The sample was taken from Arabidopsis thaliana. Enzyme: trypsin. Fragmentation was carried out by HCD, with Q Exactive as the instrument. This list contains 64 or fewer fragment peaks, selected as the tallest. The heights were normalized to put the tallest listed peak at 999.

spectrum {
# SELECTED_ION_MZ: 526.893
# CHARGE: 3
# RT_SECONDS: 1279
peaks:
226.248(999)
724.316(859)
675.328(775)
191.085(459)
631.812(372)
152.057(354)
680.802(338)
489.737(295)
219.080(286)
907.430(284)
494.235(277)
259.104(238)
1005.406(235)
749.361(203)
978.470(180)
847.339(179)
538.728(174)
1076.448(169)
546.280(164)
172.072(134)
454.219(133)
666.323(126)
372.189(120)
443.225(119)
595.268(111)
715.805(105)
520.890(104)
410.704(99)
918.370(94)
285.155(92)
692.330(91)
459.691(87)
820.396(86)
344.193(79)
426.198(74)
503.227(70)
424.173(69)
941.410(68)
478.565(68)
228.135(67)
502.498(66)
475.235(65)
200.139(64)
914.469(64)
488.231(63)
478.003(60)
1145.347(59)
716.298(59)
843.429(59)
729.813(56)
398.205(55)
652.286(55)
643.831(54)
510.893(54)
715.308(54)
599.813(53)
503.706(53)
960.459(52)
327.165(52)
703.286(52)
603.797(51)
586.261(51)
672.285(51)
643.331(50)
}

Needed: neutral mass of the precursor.
1577.657 Da, calculated as (m/z − 1.00728) × 3.

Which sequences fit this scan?
MSGNLASAGSNS[+79.9663]M[+15.9949]KK
Assignment confidence: 0.90
Other contenders: MSGNLASAGS[+79.9663]NSM[+15.9949]KK - 0.05

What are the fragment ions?
172.072 (internal GN), 191.085 (a2), 200.139 (internal NL-CO), 219.080 (b2), 228.135 (internal NL), 259.104 (internal SGN), 285.155 (internal GNL), 372.189 (internal SGNL), 410.704 (y8-H3PO4^2), 424.173 (y7^2), 454.219 (y9-H3PO4^2), 459.691 (y8^2), 475.235 (a5), 489.737 (y10-H3PO4^2), 494.235 (precursor-H3PO4^3), 503.227 (b5), 520.890 (precursor-H2O^3), 538.728 (y10^2), 546.280 (y11-H3PO4^2), 586.261 (y11-H2O^2), 595.268 (y11^2), 631.812 (y13-H3PO4^2), 652.286 (y12^2), 672.285 (y13-NH3^2), 675.328 (y14-H3PO4^2), 680.802 (y13^2), 703.286 (y5), 715.308 (b8-NH3), 715.805 (y14-NH3^2), 724.316 (y14^2), 749.361 (y7-H3PO4), 820.396 (y8-H3PO4), 847.339 (y7), 907.430 (y9-H3PO4), 918.370 (y8), 941.410 (y9-CH4SO), 978.470 (y10-H3PO4), 1005.406 (y9), 1076.448 (y10)

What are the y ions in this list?
y5, y7, y8, y9, y10, y11, y12, y13 and y14.

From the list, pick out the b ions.
b2 and b5.

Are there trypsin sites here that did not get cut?
Uncut after K14; total 1.

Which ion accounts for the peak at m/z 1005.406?
The ion at m/z 1005.406 is y9, corresponding to the last 9 residues (SAGSNSMKK), charge 1+.